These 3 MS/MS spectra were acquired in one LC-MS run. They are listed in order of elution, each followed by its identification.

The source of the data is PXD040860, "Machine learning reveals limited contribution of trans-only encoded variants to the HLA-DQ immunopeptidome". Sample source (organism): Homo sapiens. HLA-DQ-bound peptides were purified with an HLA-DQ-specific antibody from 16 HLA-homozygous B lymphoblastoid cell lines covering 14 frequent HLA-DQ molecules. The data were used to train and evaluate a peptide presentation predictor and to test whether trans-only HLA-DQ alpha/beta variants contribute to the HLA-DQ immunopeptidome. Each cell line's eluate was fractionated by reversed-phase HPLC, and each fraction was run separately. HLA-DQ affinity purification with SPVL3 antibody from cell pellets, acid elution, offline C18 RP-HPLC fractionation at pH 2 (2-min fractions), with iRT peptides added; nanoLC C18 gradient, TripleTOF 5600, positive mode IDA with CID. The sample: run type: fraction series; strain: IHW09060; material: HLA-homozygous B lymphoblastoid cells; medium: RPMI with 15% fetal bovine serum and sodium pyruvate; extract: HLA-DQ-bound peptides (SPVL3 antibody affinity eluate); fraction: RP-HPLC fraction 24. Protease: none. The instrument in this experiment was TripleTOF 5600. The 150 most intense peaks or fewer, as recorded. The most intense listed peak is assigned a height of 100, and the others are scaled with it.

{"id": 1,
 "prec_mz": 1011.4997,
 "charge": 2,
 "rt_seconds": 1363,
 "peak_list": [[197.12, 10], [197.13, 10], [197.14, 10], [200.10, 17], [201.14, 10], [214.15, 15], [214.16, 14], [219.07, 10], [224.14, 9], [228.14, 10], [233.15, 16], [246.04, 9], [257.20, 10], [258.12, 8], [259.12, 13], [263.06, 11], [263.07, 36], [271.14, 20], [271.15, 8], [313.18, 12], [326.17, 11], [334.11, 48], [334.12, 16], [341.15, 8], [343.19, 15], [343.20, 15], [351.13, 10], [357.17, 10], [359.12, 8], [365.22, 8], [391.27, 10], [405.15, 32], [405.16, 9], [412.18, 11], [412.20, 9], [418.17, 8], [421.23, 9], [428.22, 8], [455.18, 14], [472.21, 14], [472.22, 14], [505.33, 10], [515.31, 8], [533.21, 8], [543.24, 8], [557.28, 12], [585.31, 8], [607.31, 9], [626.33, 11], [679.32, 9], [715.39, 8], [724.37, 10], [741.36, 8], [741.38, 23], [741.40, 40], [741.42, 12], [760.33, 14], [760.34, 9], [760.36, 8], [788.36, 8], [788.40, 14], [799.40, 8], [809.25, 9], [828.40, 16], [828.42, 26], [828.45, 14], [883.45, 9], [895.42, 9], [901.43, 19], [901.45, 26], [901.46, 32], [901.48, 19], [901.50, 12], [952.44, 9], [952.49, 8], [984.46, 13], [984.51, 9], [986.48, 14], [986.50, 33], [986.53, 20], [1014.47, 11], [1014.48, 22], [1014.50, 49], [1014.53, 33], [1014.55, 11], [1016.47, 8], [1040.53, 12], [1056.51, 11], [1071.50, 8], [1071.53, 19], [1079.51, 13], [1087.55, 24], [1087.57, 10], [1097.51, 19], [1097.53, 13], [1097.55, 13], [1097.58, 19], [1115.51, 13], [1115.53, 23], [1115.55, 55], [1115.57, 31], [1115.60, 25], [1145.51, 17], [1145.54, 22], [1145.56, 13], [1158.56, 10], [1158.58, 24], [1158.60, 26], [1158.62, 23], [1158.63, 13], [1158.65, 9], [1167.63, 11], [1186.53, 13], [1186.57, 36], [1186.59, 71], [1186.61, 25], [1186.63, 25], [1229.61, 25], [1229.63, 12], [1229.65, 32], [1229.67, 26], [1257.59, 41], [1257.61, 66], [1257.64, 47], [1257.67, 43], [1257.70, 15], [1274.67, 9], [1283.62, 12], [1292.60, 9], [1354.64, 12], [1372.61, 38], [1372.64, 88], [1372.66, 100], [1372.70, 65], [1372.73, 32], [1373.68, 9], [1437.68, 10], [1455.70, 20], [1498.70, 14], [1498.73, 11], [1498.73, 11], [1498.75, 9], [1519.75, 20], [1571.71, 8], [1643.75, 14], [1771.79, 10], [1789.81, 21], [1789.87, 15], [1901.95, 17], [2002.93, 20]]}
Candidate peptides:
1. LNEDLRSWTAADM(ox)AAQIT (99%)
Explained intensity: 31%; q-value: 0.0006; Neutral mass: 2020.985 Da; Stretches of unproven order: L1-N2, A14-Q16, I17-T18
Peak assignments:
| m/z | ion |
|---|---|
| 228.14 | b2 |
| 233.15 | y2 |
| 271.14 | internal AAQ |
| 313.18 | internal AQI |
| 334.11 | internal ADM(ox) |
| 343.19 | y3-18 |
| 357.17 | b3 |
| 359.12 | internal NED |
| 405.15 | internal AADM(ox) |
| 418.17 | internal M(ox)AAQ |
| 455.18 | b4-17 |
| 472.21 | b4 |
| 585.31 | b5 |
| 724.37 | b6-17 |
| 741.38 | b6 |
| 760.33 | b13^2 |
| 828.42 | b7 |
| 895.42 | b16^2 |
| 986.50 | a8 |
| 1014.50 | b8 |
| 1087.55 | a9 |
| 1097.53 | b9-18 |
| 1115.55 | b9 |
| 1158.60 | a10 |
| 1186.59 | b10 |
| 1229.63 | a11 |
| 1257.61 | b11 |
| 1354.64 | b12-18 |
| 1372.66 | b12 |
| 1373.68 | y13-64 |
| 1437.68 | y13 |
| 1455.70 | b13-64 |
| 1643.75 | b15-18 |
| 1771.79 | b16-18 |
| 1789.81 | b16 |

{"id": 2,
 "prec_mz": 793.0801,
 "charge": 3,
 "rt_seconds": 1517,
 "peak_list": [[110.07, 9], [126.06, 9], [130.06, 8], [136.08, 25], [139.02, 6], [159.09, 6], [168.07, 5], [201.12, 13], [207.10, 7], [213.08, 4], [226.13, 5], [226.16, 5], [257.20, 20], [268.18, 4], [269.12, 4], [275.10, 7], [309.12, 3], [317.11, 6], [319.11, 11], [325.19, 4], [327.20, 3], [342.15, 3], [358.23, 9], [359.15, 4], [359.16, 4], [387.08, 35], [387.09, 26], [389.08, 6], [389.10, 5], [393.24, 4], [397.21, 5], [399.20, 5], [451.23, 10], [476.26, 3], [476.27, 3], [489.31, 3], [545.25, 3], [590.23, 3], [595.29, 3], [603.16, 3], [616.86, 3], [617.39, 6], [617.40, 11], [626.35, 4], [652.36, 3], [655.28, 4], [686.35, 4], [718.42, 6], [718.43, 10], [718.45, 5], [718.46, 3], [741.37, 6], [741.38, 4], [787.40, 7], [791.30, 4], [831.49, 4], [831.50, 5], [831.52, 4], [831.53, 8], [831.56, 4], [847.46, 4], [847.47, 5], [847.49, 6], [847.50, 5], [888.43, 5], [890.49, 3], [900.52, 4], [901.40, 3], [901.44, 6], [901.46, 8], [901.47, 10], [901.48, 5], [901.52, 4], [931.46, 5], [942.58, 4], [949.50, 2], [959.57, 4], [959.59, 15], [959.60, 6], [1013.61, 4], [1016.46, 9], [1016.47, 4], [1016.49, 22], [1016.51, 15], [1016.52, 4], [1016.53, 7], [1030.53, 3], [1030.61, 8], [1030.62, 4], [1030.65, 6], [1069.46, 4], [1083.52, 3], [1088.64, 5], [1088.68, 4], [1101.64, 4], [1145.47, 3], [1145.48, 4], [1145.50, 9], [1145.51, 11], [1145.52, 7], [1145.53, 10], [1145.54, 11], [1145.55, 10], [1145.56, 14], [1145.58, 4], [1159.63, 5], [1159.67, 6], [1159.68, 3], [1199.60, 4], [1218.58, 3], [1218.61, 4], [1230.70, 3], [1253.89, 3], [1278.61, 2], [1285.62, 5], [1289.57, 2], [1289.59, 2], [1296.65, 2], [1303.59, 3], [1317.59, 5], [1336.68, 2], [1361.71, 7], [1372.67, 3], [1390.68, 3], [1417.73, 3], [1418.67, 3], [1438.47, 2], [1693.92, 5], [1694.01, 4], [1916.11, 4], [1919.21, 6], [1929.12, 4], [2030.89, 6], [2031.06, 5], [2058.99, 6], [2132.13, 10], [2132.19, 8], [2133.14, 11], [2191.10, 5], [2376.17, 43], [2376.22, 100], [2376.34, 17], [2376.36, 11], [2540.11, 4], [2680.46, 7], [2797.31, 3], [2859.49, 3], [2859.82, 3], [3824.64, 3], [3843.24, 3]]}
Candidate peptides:
1. EDLRSWTAADMAAQITKRKW (90%)
Explained intensity: 9%; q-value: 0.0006; Neutral mass: 2376.218 Da; Stretches of unproven order: E1-W6, K17-W20
Peak assignments:
| m/z | ion |
|---|---|
| 159.09 | imm(W) |
| 616.86 | y10^2 |
| 617.39 | y4 |
| 718.43 | y5 |
| 787.40 | b6 |
| 831.53 | y6 |
| 888.43 | b7 |
| 942.58 | y7-17 |
| 959.59 | y7 |
| 1013.61 | y8-17 |
| 1030.53 | b9 |
| 1030.61 | y8 |
| 1101.64 | y9 |
| 1145.52 | b10 |
| 1418.67 | b13 |

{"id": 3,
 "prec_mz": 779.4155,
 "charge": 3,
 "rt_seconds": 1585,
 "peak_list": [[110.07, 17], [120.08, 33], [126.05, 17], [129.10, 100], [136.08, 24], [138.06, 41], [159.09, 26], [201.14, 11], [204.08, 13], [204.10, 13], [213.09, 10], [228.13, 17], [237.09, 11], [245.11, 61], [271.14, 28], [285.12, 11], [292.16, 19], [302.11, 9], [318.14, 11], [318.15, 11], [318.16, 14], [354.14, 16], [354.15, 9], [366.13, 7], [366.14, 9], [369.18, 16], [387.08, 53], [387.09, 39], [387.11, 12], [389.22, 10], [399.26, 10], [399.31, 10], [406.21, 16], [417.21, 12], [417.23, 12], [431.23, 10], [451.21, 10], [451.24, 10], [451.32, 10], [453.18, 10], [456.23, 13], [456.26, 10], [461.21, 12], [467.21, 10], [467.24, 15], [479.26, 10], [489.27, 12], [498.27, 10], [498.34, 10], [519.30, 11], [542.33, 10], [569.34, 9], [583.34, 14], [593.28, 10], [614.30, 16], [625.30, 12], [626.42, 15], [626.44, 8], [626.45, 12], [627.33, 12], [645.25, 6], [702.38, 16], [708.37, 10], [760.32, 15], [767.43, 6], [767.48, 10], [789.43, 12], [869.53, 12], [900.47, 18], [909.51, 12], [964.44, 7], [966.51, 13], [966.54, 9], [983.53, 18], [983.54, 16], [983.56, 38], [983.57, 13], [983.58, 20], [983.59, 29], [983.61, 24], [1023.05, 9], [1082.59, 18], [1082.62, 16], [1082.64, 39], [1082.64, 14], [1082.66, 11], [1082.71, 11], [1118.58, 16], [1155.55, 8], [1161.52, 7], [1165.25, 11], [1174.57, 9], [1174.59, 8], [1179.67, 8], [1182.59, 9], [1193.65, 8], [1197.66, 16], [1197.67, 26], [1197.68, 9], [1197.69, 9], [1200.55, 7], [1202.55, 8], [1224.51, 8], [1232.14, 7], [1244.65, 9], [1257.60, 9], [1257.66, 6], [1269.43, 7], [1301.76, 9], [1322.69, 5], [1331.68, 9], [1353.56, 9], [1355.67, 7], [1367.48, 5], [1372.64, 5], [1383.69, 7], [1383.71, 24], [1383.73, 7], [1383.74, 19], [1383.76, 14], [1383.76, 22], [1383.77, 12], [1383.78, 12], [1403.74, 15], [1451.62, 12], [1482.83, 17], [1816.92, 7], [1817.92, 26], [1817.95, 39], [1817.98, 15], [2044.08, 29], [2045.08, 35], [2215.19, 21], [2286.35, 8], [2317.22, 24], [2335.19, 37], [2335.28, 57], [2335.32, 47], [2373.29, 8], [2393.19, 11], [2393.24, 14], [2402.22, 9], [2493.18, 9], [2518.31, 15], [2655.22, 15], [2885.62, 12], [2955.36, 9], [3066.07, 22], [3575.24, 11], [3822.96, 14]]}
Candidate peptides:
1. YKNISFTVWDVGGQDKIRPL (99%)
Explained intensity: 16%; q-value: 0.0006; Neutral mass: 2335.225 Da; Stretches of unproven order: Y1-K2, S5-T7, Q14-D15, I17-L20
Peak assignments:
| m/z | ion |
|---|---|
| 120.08 | imm(F) |
| 136.08 | a1 |
| 159.09 | imm(W) |
| 292.16 | b2 |
| 406.21 | b3 |
| 498.34 | y4 |
| 519.30 | b4 |
| 626.42 | y5 |
| 869.53 | y7 |
| 900.47 | y16-18^2 |
| 909.51 | y16^2 |
| 966.51 | y9-17 |
| 983.57 | y9 |
| 1023.05 | y18^2 |
| 1082.64 | y10 |
| 1179.67 | y11-18 |
| 1197.66 | y11 |
| 1383.74 | y12 |
| 1482.83 | y13 |
| 1817.95 | y16 |